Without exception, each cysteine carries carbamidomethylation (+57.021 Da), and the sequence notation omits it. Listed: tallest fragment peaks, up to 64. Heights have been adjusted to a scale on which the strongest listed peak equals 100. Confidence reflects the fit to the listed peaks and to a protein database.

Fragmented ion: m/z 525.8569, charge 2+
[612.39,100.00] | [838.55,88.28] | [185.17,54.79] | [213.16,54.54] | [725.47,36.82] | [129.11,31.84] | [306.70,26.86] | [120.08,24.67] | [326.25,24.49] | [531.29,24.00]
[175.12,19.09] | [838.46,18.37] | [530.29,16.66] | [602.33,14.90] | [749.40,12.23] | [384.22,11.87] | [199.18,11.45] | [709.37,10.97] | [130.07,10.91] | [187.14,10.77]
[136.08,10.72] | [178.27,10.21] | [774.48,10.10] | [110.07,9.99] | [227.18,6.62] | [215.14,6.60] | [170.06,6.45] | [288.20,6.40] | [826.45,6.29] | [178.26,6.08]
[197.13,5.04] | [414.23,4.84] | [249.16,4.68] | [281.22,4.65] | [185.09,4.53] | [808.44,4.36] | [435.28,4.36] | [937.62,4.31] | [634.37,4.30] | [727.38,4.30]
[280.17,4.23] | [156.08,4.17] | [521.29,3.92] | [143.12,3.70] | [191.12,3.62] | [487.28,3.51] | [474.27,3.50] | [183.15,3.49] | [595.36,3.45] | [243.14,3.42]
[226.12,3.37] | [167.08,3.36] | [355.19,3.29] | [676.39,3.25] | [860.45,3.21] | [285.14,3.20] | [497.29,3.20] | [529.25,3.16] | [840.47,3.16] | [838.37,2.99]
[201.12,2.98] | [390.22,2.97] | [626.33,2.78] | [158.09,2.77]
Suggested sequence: LVILPQLVR
How sure: 0.99
Not ruled out: none in contention
Molecular formula: C50H91N13O11; Intensity explained: 54%; Bonds covered: 5 of 8; Protein: Probable amino acid ABC transporter, permease protein (RHE_CH02419, Q2K7I9); Protein positions: 182-190; Precursor neutral mass: 1049.699 Da; Residues whose order the peaks leave open: P5-V8
Marked peaks:
[612.39,100.00] [y5] | [838.55,88.28] [y7] | [185.17,54.79] [a2] | [213.16,54.54] [b2] | [725.47,36.82] [y6] | [129.11,31.84] [unknown] | [306.70,26.86] [y5 2+] | [120.08,24.67] [unknown] | [326.25,24.49] [b3] | [531.29,24.00] [unknown]
[175.12,19.09] [y1] | [838.46,18.37] [unknown] | [530.29,16.66] [unknown] | [602.33,14.90] [unknown] | [749.40,12.23] [unknown] | [384.22,11.87] [unknown] | [199.18,11.45] [internal IL-CO] | [709.37,10.97] [unknown] | [130.07,10.91] [unknown] | [187.14,10.77] [unknown]
[136.08,10.72] [unknown] | [178.27,10.21] [unknown] | [774.48,10.10] [unknown] | [110.07,9.99] [unknown] | [227.18,6.62] [internal IL] | [215.14,6.60] [unknown] | [170.06,6.45] [unknown] | [288.20,6.40] [unknown] | [826.45,6.29] [unknown] | [178.26,6.08] [unknown]
[197.13,5.04] [unknown] | [414.23,4.84] [unknown] | [249.16,4.68] [unknown] | [281.22,4.65] [unknown] | [185.09,4.53] [unknown] | [808.44,4.36] [unknown] | [435.28,4.36] [unknown] | [937.62,4.31] [y8] | [634.37,4.30] [unknown] | [727.38,4.30] [unknown]
[280.17,4.23] [unknown] | [156.08,4.17] [unknown] | [521.29,3.92] [unknown] | [143.12,3.70] [unknown] | [191.12,3.62] [unknown] | [487.28,3.51] [unknown] | [474.27,3.50] [unknown] | [183.15,3.49] [unknown] | [595.36,3.45] [y5-NH3] | [243.14,3.42] [unknown]
[226.12,3.37] [internal PQ] | [167.08,3.36] [unknown] | [355.19,3.29] [unknown] | [676.39,3.25] [unknown] | [860.45,3.21] [unknown] | [285.14,3.20] [unknown] | [497.29,3.20] [unknown] | [529.25,3.16] [unknown] | [840.47,3.16] [unknown] | [838.37,2.99] [unknown]
[201.12,2.98] [unknown] | [390.22,2.97] [unknown] | [626.33,2.78] [unknown] | [158.09,2.77] [y1-NH3]

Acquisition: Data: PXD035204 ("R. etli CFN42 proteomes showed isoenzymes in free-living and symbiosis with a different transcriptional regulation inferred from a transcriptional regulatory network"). Source organism: Rhizobium etli CFN 42. Cells lysed in urea/CHAPS, reduced, alkylated with IAA, ethanol-precipitated, lysines chemically acetylated, trypsin-digested, SDC removed; nano-LC-MS/MS on Orbitrap, MaxQuant label-free identification. Sample details: strain: CFN42; material: bacteroids from root nodules; setting: symbiosis with Phaseolus vulgaris; time: 18 days post-inoculation. The protease used was trypsin. Measured on LTQ (HCD).